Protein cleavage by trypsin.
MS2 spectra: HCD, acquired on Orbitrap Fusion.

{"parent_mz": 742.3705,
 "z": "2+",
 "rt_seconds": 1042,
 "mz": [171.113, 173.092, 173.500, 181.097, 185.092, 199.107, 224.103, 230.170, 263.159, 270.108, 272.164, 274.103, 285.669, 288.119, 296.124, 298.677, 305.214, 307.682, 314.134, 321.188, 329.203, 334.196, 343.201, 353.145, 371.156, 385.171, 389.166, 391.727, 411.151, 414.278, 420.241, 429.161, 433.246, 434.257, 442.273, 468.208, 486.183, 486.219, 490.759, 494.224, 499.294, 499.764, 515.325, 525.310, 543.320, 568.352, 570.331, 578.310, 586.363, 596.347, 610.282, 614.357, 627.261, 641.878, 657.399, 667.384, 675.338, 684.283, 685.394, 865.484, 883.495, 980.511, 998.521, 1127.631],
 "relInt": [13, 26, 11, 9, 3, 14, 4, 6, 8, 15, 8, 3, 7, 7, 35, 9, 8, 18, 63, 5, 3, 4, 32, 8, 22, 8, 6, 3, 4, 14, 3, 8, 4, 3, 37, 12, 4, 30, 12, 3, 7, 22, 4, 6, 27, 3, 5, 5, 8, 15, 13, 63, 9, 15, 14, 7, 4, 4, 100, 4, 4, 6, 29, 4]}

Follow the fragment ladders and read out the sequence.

The precursor has m/z 742.3705 and charge 2+, which gives a neutral mass of 1482.726 Da.

Reading the y ions from the C-terminus, with water plus a proton (19.018) as the start:
y2 173.092: +154.074 = a gap consistent with G + P
y3 288.119: +115.027 = D
y4 389.166: +101.047 = T
y5 486.219: +97.053 = P
From the last y ion up to MH+: 997.51 = a gap, not read here

b ions read from the N-terminal end; the starting point is a proton (1.007):
b1 442.273: +441.266 = H with the terminal +304.21
b2 543.320: +101.047 = T
b3 614.357: +71.037 = A
b4 685.394: +71.037 = A
b6 883.495: +198.101 = a gap consistent with P + T
b7 998.521: +115.026 = D

From these steps alone: (+304.21)-HTAA<198.101>DPTD<154.074>.

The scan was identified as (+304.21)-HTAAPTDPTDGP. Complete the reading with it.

The gap of 198.101 is PT, calculated 198.100.
The gap of 154.074 is GP, calculated 154.074.
Calculated mass 1482.728 Da; observed 1482.726 Da.

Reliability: 99%
Peak identities:
685.39 b4
314.13 int. PTD
614.36 b3
442.27 b1
296.12 int. PTD-H2O
486.22 y5
998.52 b7
543.32 b2
173.09 y2
371.16 y4-H2O
499.76 b7++
596.35 b3-H2O
270.11 y3-H2O
414.28 a1
657.40 a4
199.11 int. PT
171.11 int. PT-CO
490.76 b7-H2O++
468.21 y5-H2O
181.10 int. PT-H2O
627.26 int. PTDPTD
305.21 cleaved tag
385.17 int. APTD
586.36 a3
429.16 int. DPTD
667.38 b4-H2O
288.12 y3
389.17 y4
525.31 b2-H2O
980.51 b7-H2O
515.33 a2
883.50 b6
865.48 b6-H2O
684.28 y7-H2O
433.25 b6-H2O++
274.10 int. TDG